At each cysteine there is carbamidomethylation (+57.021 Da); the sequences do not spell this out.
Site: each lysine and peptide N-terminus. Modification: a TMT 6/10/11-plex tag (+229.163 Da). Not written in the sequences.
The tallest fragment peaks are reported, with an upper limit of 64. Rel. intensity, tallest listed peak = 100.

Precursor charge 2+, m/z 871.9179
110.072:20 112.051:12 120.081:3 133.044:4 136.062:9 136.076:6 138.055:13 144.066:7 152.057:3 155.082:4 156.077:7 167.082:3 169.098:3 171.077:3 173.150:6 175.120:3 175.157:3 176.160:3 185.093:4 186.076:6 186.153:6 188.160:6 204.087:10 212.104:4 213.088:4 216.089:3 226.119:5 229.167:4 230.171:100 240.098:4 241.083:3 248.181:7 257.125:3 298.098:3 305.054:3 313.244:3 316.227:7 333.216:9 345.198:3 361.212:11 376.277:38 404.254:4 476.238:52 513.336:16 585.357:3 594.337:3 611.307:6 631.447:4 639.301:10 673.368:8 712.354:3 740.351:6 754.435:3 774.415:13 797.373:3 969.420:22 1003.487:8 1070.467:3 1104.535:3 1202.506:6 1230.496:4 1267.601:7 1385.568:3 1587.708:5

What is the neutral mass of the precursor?
1741.821 Da [(m/z − 1.00728) × 2].

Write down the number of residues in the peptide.
It contains 11 residues.

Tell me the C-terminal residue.
Lysine, symbol K.

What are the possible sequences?
MN[+0.9840]YTGGDTCHK 99%

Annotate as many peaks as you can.
230.171 is whole tag | 476.238 is b_2 | 376.277 is y_1 | 969.420 is b_7 | 110.072 is imm. H | 513.336 is y_2 | 774.415 is y_4 | 361.212 is b_1 | 639.301 is b_3 | 333.216 is a_1 | 673.368 is y_3 | 1003.487 is y_7 | 1267.601 is y_9 | 740.351 is b_4 | 1202.506 is a_9 | 136.076 is imm. Y | 611.307 is a_3 | 133.044 is imm. C(cam) | 1230.496 is b_9 | 712.354 is a_4 | 1070.467 is b_8 | 797.373 is b_5 | 298.098 is internal-CH | 1104.535 is y_8

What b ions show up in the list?
b1, b2, b3, b4, b5, b7, b8 and b9.

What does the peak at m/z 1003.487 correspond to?
m/z 1003.487 corresponds to y_7, i.e. the last 7 residues (GGDTCHK), charge 1+.

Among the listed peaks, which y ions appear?
y1, y2, y3, y4, y7, y8 and y9.